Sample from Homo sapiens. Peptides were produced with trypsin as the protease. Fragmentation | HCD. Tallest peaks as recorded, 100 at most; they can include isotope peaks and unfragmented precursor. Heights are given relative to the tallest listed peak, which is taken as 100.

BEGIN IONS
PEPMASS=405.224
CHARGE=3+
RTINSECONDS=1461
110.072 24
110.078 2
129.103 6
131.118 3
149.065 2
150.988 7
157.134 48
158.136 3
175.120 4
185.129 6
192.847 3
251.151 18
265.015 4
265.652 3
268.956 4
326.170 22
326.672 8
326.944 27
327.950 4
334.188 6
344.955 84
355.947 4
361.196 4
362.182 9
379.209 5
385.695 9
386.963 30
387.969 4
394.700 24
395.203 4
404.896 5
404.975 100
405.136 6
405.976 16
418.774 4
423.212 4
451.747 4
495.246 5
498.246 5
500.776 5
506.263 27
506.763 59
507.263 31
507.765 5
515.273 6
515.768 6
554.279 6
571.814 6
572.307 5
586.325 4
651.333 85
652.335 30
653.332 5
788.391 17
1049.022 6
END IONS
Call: ALQLHPQHNR (prob. 0.99)
Modified residues: none; Formula: C52H84N20O14; Calculated monoisotopic mass: 1212.6476 Da; Explained intensity: 49%; Source protein: Protein O-mannosyl-transferase TMTC1 (TMTC1, Q8IUR5); Protein positions: 540-549; Order not fixed by the main ion series: Q3-L4, Q7-N9
Annotated peaks:
m/z 175.120: y1
m/z 554.279: y4
m/z 651.333: y5
m/z 326.170: y5(2+)
m/z 788.391: y6
m/z 394.700: y6(2+)
m/z 515.273: y8(2+)
m/z 571.814: y9(2+)
m/z 185.129: b2
m/z 506.763: y8-17(2+)
m/z 157.134: a2
m/z 251.151: internal LH
m/z 379.209: internal QLH
m/z 110.072: imm. H
m/z 158.136: a2 isotope
m/z 326.672: y5(2+) isotope
m/z 395.203: y6(2+) isotope
m/z 507.263: y8-17(2+) isotope
m/z 507.765: y8-17(2+) 2nd isotope
m/z 652.335: y5 isotope